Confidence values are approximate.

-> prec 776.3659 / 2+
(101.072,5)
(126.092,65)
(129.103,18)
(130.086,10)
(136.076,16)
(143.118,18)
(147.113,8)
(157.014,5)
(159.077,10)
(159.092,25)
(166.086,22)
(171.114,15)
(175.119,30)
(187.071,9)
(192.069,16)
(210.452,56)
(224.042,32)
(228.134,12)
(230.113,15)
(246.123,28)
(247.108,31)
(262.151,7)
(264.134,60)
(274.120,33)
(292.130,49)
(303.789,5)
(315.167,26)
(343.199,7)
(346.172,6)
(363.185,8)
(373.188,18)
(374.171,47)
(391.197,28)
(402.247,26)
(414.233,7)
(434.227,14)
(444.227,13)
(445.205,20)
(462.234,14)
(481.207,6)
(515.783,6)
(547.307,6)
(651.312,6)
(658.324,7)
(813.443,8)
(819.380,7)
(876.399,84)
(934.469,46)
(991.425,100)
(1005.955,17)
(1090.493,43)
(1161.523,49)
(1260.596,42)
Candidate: QYVAVDGGMNDNIR
Confidence: 99%
Modified residues: none
Formula: C64H102N20O23S
Theoretical neutral mass: 1550.7147 Da
Intensity explained: 58%
Bond coverage: 8 of 13
Protein match: Diaminopimelate decarboxylase (lysA, P23630)
Measured neutral mass: 1550.717 Da
Peak identities: 101.072: a1 | 136.076: Imm-Y | 143.118: int. VA-CO | 171.114: int. VA | 175.119: y1 | 228.134: int. NI | 264.134: a2 | 274.120: b2-H2O | 292.130: b2 | 373.188: b3-H2O | 374.171: b3-NH3 | 391.197: b3 | 402.247: y3 | 444.227: b4-H2O | 445.205: b4-NH3 | 462.234: b4 | 658.324: b6-H2O | 819.380: y7 | 876.399: y8 | 991.425: y9 | 1090.493: y10 | 1161.523: y11 | 1260.596: y12

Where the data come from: Sample species: Bacillus subtilis subsp. subtilis str. 168. The sample: strain: 168. The sample was digested using trypsin. The peptides were measured on Q Exactive.